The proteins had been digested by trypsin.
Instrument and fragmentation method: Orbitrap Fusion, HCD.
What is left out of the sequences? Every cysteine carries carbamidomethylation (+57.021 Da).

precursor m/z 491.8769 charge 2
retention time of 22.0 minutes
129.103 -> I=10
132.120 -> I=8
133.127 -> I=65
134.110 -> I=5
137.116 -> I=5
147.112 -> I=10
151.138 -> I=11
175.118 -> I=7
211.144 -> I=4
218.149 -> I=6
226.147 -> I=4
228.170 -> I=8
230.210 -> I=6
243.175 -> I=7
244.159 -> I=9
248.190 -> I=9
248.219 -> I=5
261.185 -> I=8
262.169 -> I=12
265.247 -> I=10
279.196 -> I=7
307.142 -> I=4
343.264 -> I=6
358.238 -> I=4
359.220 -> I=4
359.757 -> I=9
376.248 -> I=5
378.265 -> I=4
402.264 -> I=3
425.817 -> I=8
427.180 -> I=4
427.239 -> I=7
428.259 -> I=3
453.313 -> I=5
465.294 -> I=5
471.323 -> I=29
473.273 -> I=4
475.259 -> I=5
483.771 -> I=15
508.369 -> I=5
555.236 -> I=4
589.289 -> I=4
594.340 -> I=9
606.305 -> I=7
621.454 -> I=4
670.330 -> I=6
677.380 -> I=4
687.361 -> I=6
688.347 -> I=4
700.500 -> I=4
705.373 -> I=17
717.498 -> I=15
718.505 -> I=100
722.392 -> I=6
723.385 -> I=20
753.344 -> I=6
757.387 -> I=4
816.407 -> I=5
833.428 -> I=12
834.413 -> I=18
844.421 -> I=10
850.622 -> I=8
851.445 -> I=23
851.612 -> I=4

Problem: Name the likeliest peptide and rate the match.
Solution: K[+4.0251]K[+4.0251]PLK[+4.0251]QPK[+4.0251] (prob. 0.99)

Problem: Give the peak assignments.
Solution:
151.138 y1 +K[+4.0251]
248.190 y2 +P
376.248 y3 +Q
508.369 y4 +K[+4.0251]
621.454 y5 +L
718.505 y6 +P
359.757 y6++
850.622 y7 +K[+4.0251]
425.817 y7++
265.247 b2 +K[+4.0251]K[+4.0251]
133.127 y1-H2O
134.110 y1-NH3
358.238 y3-H2O
359.220 y3-NH3
248.219 b2-NH3
343.264 internal K[+4.0251]PL
471.323 internal PLK[+4.0251]Q

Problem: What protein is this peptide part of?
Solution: Translation machinery-associated protein 7 (TMA7, Q9Y2S6), residues 9 to 16.

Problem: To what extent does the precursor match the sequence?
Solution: The calculated value is m/z 491.8768, and the resulting error is +0.2 ppm.

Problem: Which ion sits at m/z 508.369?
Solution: What appears at m/z 508.369 is y4, namely the last 4 residues (KQPK), charge 1+.